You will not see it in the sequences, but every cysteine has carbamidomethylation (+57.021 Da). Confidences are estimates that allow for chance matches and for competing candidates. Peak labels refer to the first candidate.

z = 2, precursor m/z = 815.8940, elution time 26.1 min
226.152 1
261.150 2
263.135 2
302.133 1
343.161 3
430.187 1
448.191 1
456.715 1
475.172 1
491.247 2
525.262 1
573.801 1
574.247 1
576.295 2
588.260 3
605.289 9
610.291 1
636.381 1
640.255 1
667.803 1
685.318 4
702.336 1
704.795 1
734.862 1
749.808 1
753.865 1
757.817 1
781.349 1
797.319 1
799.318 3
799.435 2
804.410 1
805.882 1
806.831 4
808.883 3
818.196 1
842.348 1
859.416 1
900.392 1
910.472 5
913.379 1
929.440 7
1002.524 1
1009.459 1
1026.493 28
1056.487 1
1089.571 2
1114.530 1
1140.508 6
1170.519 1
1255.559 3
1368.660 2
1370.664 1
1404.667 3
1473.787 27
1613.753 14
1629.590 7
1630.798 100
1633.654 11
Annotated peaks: 261.150 -> y3+, 263.135 -> b2+, 343.161 -> int(LDN), 456.715 -> y8-NH3++, 491.247 -> b4+, 588.260 -> b5-NH3+, 605.289 -> b5+, 685.318 -> b6-NH3+, 702.336 -> b6+, 929.440 -> y8+, 1009.459 -> y9-NH3+, 1026.493 -> y9+, 1056.487 -> b9+, 1255.559 -> y11+, 1368.660 -> y12+
Possible identities:
- YVLDNPPEQWQGGK (confidence 99%)
Modified residues: none
Source protein: NADH-cytochrome b5 reductase (PDIGIT_LOCUS12754, A0A9W4UMU0)
Position in protein: 262-275
Protein's organism: Periconia digitata
Measured neutral mass: 1629.773 Da
Specificity: one end was not made by the enzyme
Order not shown by the fragments: Y1-V2, P7-Q9, W10-Q11, G12-K14

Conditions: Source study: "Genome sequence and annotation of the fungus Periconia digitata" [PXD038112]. Species: Periconia digitata. Sample details: strain: Y3 (CNCM I-4278); material: mycelium. Protein cleavage by trypsin. Spectra were acquired on timsTOF Pro.